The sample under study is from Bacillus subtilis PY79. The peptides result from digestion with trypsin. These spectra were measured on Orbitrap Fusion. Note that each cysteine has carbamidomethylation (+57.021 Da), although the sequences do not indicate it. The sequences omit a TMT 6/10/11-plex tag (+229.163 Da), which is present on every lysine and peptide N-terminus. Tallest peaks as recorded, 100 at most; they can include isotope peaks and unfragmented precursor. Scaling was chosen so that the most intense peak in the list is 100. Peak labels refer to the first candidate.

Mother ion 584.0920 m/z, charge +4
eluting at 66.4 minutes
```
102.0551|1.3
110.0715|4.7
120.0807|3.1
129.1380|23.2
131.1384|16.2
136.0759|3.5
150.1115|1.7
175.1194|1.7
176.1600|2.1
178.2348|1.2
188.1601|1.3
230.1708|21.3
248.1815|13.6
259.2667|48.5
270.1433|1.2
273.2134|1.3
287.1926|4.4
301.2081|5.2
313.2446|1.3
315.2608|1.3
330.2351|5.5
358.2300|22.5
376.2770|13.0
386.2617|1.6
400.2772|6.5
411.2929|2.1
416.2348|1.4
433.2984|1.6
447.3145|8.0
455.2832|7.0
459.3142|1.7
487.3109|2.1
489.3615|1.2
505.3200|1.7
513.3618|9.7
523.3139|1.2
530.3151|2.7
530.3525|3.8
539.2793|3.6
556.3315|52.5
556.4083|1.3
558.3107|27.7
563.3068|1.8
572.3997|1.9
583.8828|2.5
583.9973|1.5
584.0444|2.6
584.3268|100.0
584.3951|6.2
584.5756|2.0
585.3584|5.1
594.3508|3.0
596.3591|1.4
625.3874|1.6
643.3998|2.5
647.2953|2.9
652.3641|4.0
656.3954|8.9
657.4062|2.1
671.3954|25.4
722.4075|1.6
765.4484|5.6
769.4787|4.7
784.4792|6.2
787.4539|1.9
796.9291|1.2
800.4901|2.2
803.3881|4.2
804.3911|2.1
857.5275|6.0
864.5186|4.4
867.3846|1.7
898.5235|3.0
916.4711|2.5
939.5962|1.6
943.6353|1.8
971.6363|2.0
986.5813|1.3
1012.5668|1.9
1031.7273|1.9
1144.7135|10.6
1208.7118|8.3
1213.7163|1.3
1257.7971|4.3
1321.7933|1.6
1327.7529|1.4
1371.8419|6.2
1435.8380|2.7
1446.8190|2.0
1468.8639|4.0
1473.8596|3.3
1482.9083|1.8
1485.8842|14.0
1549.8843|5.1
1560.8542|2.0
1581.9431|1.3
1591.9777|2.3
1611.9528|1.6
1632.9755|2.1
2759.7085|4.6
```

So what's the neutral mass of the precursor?
Applying (m/z − 1.00728) × 4 yields 2332.339 Da.

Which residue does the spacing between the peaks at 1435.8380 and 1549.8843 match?
With a residue mass of 114.0429, asparagine (N) matches the gap of 114.0463.

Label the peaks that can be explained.
102.0551 is imm(E), 129.1380 is tag reporter, 131.1384 is tag reporter, 230.1708 is whole tag, 273.2134 is a1, 301.2081 is b1, 376.2770 is y1, 447.3145 is y2, 530.3151 is a3, 530.3525 is y3-CH4SO, 558.3107 is b3, 594.3508 is y3, 643.3998 is a4, 671.3954 is b4, 722.4075 is y4, 784.4792 is b5, 787.4539 is y5-CH4SO, 898.5235 is b6, 1012.5668 is b7, 1144.7135 is y6-CH4SO, 1208.7118 is y6, 1257.7971 is y7-CH4SO, 1321.7933 is y7, 1371.8419 is y8-CH4SO, 1435.8380 is y8, 1482.9083 is b9, 1485.8842 is y9-CH4SO, 1549.8843 is y9, 1611.9528 is b10

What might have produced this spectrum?
AQELINNLKEQM(+15.99)AK
Est. probability: 99%

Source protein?
Ferredoxin--NADP reductase 2 (yumC, O05268), residues 66 to 79.

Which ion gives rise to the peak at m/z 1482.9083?
The identity of the m/z 1482.9083 peak is b9: the first 9 residues (AQELINNLK), charge 1+.

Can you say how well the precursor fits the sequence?
By calculation the m/z is 584.0921, which means an error of -0.2 ppm.

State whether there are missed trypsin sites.
No cut occurred after K9, so the count is 1.